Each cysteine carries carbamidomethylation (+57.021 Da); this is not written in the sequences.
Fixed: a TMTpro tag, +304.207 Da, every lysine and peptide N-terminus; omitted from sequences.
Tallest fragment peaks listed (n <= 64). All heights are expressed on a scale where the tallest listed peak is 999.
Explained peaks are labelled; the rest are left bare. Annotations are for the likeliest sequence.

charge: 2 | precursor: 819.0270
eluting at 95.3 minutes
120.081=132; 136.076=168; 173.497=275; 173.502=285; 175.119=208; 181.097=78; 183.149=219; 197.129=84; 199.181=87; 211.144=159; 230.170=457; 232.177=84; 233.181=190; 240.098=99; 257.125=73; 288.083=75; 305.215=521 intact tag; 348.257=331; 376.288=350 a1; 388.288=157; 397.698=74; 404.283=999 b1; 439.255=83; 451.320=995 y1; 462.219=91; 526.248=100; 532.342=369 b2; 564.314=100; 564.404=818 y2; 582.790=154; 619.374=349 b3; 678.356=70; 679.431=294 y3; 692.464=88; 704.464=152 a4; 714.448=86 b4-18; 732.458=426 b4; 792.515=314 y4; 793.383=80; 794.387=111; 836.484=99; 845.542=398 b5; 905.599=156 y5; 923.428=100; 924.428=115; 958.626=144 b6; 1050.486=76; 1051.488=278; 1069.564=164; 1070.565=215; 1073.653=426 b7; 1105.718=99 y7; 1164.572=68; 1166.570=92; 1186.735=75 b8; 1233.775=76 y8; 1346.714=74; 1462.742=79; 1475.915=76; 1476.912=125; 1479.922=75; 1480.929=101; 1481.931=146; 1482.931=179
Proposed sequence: VQSLILDLK (high, 99%)
Formula: C63[13C]14H135N13[15N]4O20 | Calculated monoisotopic mass: 1636.0420 Da | Precursor error: -1.6 ppm | Matched intensity: 53% | Neutral mass: 1636.039 Da

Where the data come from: The sample was taken from Rattus norvegicus. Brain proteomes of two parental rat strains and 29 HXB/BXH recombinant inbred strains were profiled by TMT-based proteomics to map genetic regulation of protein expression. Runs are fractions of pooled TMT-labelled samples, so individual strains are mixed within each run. Conditions of this sample: material: whole brain. The digestion used trypsin. Recorded with HCD fragmentation (instrument: Orbitrap Fusion).